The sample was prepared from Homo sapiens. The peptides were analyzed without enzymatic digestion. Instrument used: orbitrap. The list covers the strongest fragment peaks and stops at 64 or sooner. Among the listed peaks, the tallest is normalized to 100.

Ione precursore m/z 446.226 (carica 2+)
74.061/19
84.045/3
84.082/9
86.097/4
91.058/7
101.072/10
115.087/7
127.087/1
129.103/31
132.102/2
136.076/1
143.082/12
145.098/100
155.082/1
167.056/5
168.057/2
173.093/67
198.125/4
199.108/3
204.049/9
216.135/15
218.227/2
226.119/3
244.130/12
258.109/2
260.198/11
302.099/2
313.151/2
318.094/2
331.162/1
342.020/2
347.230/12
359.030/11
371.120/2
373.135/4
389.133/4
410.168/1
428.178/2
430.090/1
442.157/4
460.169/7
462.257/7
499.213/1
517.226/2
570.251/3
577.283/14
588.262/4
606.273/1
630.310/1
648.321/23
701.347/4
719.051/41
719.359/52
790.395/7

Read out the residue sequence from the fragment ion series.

Precursor record: m/z 446.226 | charge 2+ | neutral mass 890.437 Da.

With water plus a proton (19.018) as the starting point, the y ladder from the C-terminus reads:
y1 132.102: +113.084 = L/I
y2 260.198: +128.096 = K
y3 347.230: +87.032 = S
y4 462.257: +115.027 = D
y5 577.283: +115.026 = D
y6 648.321: +71.038 = A
y7 719.359: +71.038 = A
y8 790.395: +71.036 = A
Remainder from the last y ion to MH+: 101.05 = T

b series, N-terminal residue first, counted from a proton (1.007):
b2 173.093: +172.086 = a gap consistent with A + T
b3 244.130: +71.037 = A

It matches TAAADDSKL, which is 890.435 Da by calculation. Telling L from I takes more than these masses.

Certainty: very high
Assigned peaks: a1 74.061; imm K-NH3 84.082; imm L/I 86.097; internal AA-CO 115.087; y1 132.102; internal AA 143.082; a2 145.098; b2-H2O 155.082; b2 173.093; a3 216.135; b3-H2O 226.119; b3 244.130; internal AAD 258.109; y2 260.198; internal ADD 302.099; internal DSK-H2O 313.151; internal DDS 318.094; internal DSK 331.162; y3 347.230; internal AADD 373.135; internal ADDS 389.133; y4 462.257; y5 577.283; y6-H2O 630.310; y6 648.321; y7-H2O 701.347; y7 719.359; y8 790.395